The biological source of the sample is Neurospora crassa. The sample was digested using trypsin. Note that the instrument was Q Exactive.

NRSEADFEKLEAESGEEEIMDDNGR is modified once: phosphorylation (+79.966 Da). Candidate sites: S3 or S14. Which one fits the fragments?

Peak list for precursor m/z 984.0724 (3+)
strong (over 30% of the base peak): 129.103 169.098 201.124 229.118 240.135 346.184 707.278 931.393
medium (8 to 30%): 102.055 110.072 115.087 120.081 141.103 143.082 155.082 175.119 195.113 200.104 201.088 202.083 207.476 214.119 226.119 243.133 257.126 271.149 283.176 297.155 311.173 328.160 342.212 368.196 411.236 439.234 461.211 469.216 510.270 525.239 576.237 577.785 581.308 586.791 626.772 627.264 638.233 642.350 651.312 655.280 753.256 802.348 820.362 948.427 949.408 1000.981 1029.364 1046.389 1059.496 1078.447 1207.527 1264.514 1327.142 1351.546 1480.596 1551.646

Modification at S3 explains b6 at 753.256, b8 at 1029.364 and y13 at 1480.596; modification at S14 does not. Modification site S3, peptide NRS(ph)EADFEKLEAESGEEEIMDDNGR.

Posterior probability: 99%
What each peak is:
102.055 → Imm-E
120.081 → Imm-F
175.119 → y1
201.088 → int(EA)
243.133 → int(LE)
271.149 → b2
346.184 → y3
461.211 → y4
469.216 → b4-98
576.237 → y5
586.791 → b10-98^2+
626.772 → b10-18^2+
627.264 → b10-17^2+
638.233 → b5
651.312 → b11-98^2+
655.280 → b6-98
707.278 → y6
753.256 → b6
802.348 → b7-98
820.362 → y7
931.393 → b8-98
949.408 → y8
1029.364 → b8
1059.496 → b9-98
1078.447 → y9
1264.514 → y11
1351.546 → y12
1480.596 → y13